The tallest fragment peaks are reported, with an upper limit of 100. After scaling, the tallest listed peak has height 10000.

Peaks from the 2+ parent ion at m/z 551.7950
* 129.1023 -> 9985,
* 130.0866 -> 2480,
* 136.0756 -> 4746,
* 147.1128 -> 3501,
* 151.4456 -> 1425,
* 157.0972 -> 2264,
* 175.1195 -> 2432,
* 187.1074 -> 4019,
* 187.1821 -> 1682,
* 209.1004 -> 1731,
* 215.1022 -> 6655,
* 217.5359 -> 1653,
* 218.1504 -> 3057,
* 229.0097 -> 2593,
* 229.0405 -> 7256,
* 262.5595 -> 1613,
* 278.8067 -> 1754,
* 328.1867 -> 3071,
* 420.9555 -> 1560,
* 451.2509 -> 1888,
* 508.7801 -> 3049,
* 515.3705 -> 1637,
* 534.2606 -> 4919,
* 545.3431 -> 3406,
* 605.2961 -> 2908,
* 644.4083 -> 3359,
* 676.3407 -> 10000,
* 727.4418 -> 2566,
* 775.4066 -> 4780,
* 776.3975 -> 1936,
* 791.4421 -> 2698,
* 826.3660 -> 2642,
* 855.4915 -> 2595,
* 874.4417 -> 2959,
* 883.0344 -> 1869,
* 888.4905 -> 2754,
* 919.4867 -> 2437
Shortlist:
- DVLVAAGSSQR	99%
Elemental formula: C45H79N15O17
Calculated mass: 1101.5778 Da
Precursor error: -2.2 ppm
Explained intensity: 34%
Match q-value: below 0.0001
From protein: Calcium-dependent secretion activator 2 (CADPS2, Q86UW7)
Precursor neutral mass: 1101.575 Da
Annotated peaks: 175.1195 is y(1), 534.2606 is y(5), 605.2961 is y(6), 676.3407 is y(7), 775.4066 is y(8), 888.4905 is y(9), 215.1022 is b(2), 328.1867 is b(3), 187.1074 is a(2)

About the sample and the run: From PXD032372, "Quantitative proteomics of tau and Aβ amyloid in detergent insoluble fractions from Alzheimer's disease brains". Material from Homo sapiens was analysed. Sample conditions: material: frontal cortex; clinical group: Alzheimer's disease. Proteolysis was carried out with trypsin. These are HCD spectra acquired on Orbitrap Eclipse.